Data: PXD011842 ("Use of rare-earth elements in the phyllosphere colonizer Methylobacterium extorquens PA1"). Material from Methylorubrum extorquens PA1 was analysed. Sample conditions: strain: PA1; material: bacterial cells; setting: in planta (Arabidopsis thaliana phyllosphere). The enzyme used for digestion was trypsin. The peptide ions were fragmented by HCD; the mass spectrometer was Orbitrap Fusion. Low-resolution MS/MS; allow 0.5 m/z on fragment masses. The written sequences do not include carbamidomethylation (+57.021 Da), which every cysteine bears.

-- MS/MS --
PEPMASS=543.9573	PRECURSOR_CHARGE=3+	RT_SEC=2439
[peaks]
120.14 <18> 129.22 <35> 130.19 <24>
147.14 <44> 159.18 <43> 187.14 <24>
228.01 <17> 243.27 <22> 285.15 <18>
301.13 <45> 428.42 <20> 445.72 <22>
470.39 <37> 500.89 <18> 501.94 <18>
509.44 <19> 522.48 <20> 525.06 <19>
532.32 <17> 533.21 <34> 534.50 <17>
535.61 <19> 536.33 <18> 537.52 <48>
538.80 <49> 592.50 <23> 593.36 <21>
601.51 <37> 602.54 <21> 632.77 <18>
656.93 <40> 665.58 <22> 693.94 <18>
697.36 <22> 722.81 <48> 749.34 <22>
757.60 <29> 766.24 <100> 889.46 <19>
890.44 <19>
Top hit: VSNQQAIDTARDLAK
Estimated probability: 99%
PTMs: none | Theoretical neutral mass: 1628.8482 Da | Precursor error: +1.1 ppm | Share of listed intensity explained: 47% | Bonds covered: 7 of 14
Peak assignments: 147.14: y1+; 889.46: y8+; 445.72: y8++; 537.52: y10++; 601.51: y11++; 665.58: y12++; 722.81: y13++; 766.24: y14++; 187.14: b2+; 301.13: b3+; 129.22: y1-H2O+; 470.39: b9-H2O++; 159.18: a2+